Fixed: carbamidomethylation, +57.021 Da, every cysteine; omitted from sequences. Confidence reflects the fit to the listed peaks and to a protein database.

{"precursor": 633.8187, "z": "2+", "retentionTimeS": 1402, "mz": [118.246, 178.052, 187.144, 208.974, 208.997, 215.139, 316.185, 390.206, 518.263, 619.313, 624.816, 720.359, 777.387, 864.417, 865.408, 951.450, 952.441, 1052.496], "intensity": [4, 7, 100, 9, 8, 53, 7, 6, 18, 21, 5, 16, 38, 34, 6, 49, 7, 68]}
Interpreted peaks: 390.206 y4+; 518.263 y6+ +GA; 619.313 y7+ +T; 720.359 y8+ +T; 777.387 y9+ +G; 864.417 y10+ +S; 951.450 y11+ +S; 1052.496 y12+ +T; 215.139 b2+ +TL; 316.185 b3+ +T; 187.144 a2+; 624.816 parent-H2O++
Ranking:
1. TLTSSGTTGAGASR, probability 99%
Calculated monoisotopic mass: 1265.6212 Da | Matched intensity: 91% | Bonds covered: 8 of 13 | From protein: Acyl-protein synthetase (RAM_01080, A0A9R0U5N8) | Position in protein: 78-91

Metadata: The sample derives from Amycolatopsis mediterranei S699. Experimental condition: material: cells. Proteins were proteolysed with trypsin. The instrument in this experiment was Q Exactive.